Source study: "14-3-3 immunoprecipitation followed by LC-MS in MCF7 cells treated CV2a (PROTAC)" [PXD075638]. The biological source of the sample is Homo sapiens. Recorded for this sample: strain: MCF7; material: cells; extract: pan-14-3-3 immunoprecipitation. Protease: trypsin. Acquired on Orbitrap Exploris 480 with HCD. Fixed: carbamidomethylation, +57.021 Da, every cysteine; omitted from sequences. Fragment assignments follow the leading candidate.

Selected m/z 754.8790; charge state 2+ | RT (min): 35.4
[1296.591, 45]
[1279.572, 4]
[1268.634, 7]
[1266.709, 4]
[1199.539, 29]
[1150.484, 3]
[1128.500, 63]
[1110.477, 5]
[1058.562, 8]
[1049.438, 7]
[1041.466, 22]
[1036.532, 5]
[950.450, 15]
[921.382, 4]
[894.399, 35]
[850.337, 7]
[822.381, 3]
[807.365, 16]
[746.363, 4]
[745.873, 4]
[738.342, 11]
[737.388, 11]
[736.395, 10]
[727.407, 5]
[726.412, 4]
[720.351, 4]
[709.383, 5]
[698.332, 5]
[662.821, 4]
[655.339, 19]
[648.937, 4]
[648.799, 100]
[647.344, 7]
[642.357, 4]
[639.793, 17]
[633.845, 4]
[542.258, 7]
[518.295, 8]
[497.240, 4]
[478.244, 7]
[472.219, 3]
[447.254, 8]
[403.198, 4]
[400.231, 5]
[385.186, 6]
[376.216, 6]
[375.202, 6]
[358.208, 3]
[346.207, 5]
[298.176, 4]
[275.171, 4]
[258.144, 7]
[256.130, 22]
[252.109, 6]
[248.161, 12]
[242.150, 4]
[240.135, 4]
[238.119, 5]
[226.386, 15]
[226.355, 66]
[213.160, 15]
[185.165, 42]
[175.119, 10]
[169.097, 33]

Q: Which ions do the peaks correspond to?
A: 169.097 (int(PA)) | 185.165 (a2) | 213.160 (b2) | 238.119 (int(PAS-H2O)) | 248.161 (y2) | 256.130 (int(PAS)) | 358.208 (y3-H2O) | 376.216 (y3) | 403.198 (int(PASF)) | 447.254 (y4) | 518.295 (y5) | 639.793 (y12-H2O++) | 648.799 (y12++) | 698.332 (y13++) | 745.873 (precursor-H2O++) | 746.363 (precursor-NH3++) | 807.365 (y7) | 894.399 (y8) | 1041.466 (y9) | 1128.500 (y10) | 1199.539 (y11) | 1279.572 (y12-NH3) | 1296.591 (y12)

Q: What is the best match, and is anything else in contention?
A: IVPASFSCEAAQTK
Confidence in the match: 90%

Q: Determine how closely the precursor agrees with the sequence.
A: Error in ppm: +6.2 (calculated m/z 754.8743).

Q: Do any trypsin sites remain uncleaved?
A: No, none.